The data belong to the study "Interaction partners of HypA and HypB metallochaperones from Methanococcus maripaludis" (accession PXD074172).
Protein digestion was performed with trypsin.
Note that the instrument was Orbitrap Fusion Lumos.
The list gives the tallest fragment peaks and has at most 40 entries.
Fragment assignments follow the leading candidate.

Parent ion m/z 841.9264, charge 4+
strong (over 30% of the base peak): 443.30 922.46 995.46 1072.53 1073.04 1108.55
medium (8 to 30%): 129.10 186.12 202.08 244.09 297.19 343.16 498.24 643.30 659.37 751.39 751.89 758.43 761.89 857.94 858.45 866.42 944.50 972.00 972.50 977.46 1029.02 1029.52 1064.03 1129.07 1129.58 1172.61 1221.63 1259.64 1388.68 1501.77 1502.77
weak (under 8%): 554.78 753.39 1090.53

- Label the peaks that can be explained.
  443.30: y4
659.37: y6
758.43: y7
944.50: y9
1172.61: y11
1259.64: y12
1388.68: y13
1501.77: y14
751.39: y14²⁺
857.94: y16²⁺
922.46: y17²⁺
972.00: y18²⁺
1029.02: y19²⁺
1072.53: y20²⁺
1129.07: y21²⁺
866.42: b8
995.46: b9
498.24: b9²⁺
1108.55: b10
554.78: b10²⁺
1221.63: b11
129.10: y1-H2O
1064.03: y20-NH3²⁺
977.46: b9-H2O
1090.53: b10-H2O
202.08: int SN
244.09: int EN
297.19: int PAK
343.16: int NVE
751.89: y14²⁺ 13C
858.45: y16²⁺ 13C
972.50: y18²⁺ 13C
1029.52: y19²⁺ 13C
1073.04: y20²⁺ 13C
1129.58: y21²⁺ 13C
1502.77: y14 13C

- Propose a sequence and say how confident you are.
  KLSFSSSEEIISNVENVLESVEGEVSEPAKK
ID confidence: high, 99%

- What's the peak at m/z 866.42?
  The peak at m/z 866.42 belongs to b8, i.e. the first 8 residues (KLSFSSSE), charge 1+.